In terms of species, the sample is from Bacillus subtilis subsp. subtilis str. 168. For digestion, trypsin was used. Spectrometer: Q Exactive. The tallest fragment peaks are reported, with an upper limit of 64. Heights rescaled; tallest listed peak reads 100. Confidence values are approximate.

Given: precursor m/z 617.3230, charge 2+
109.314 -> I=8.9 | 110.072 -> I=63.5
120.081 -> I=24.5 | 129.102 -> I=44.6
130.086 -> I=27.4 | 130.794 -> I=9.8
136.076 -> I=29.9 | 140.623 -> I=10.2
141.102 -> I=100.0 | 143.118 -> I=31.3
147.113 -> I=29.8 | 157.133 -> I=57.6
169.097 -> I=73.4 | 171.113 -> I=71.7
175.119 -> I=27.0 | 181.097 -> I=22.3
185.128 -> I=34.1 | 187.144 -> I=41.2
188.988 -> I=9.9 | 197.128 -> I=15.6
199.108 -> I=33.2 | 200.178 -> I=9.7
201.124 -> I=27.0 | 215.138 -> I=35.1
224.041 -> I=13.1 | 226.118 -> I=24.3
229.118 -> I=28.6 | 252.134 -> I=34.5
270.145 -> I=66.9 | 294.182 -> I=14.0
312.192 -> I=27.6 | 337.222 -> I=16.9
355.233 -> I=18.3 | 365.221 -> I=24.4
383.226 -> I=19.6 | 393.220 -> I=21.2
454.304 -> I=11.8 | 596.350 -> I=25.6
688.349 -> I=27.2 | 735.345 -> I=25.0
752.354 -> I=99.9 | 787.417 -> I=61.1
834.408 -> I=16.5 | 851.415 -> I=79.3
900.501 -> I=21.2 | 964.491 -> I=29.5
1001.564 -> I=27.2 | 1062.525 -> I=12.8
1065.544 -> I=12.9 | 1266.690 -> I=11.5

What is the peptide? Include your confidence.
APTLVTEEM(+15.99)VK (confidence 99%)

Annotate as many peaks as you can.
147.113 y1; 393.220 y3; 752.354 y6; 851.415 y7; 964.491 y8; 1065.544 y9; 169.097 b2; 270.145 b3; 383.226 b4; 129.102 y1-H2O; 130.086 y1-NH3; 688.349 y6-CH4SO; 787.417 y7-CH4SO; 834.408 y7-NH3; 900.501 y8-CH4SO; 252.134 b3-H2O; 365.221 b4-H2O; 141.102 a2; 355.233 a4; 294.182 int(PTL-H2O); 312.192 int(PTL)

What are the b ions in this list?
b2, b3 and b4.

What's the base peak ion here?
m/z 141.102, ion a2, the first 2 residues (AP), charge 1+, minus CO.

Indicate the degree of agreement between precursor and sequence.
The deviation from the calculated m/z of 617.3234 is -0.6 ppm.

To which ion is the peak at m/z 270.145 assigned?
Identity of m/z 270.145: b3 - the first 3 residues (APT), charge 1+.